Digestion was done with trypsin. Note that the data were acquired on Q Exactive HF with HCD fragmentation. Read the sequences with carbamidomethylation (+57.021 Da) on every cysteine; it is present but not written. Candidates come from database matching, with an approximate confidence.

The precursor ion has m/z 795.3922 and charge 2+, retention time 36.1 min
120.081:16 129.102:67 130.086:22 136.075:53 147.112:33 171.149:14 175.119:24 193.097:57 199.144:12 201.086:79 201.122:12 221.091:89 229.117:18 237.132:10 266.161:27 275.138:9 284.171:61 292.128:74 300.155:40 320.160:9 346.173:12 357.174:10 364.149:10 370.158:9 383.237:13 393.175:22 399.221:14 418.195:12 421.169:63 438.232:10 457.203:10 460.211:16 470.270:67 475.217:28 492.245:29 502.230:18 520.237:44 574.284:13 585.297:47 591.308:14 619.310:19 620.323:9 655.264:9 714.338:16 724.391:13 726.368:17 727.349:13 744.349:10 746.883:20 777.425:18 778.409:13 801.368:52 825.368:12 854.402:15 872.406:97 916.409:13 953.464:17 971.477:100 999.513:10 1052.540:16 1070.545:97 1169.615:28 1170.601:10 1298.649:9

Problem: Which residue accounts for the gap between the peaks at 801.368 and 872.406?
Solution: Delta = 71.038; match: alanine (A) (residue mass 71.037).

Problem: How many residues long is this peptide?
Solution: It contains 15 residues.

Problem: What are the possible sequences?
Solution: GYAEVVVASEN(deam)SVHK
ID confidence: high, 99%

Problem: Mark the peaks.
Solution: {"y1": 147.112, "y2": 284.171, "y3": 383.237, "y4": 470.270, "y5": 585.297, "y6": 714.338, "y7": 801.368, "y8": 872.406, "y9": 971.477, "y10": 1070.545, "y11": 1169.615, "y12": 1298.649, "b2": 221.091, "b3": 292.128, "b4": 421.169, "b5": 520.237, "b6": 619.310, "y1-H2O": 129.102, "y1-NH3": 130.086, "y2-H2O": 266.161, "y8-H2O": 854.402, "y9-H2O": 953.464, "y10-H2O": 1052.540, "b5-H2O": 502.230, "a2": 193.097, "a4": 393.175, "a5": 492.245, "a6": 591.308, "internal VV-CO": 171.149, "internal VV": 199.144, "internal AE": 201.086, "internal EV-CO": 201.122, "internal EV": 229.117, "internal VH": 237.132, "internal AEV": 300.155, "internal YAE": 364.149, "internal AEVV": 399.221, "immonium Y": 136.075}

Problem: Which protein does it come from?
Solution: Cleavage and polyadenylation specificity factor subunit 7 (Cpsf7, Q8BTV2), residues 126 to 140.

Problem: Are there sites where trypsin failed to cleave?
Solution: None present.

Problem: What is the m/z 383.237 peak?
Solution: The peak at m/z 383.237 is assigned to y3, which represents the last 3 residues (VHK), charge 1+.

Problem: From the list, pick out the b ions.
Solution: b2, b3, b4, b5 and b6.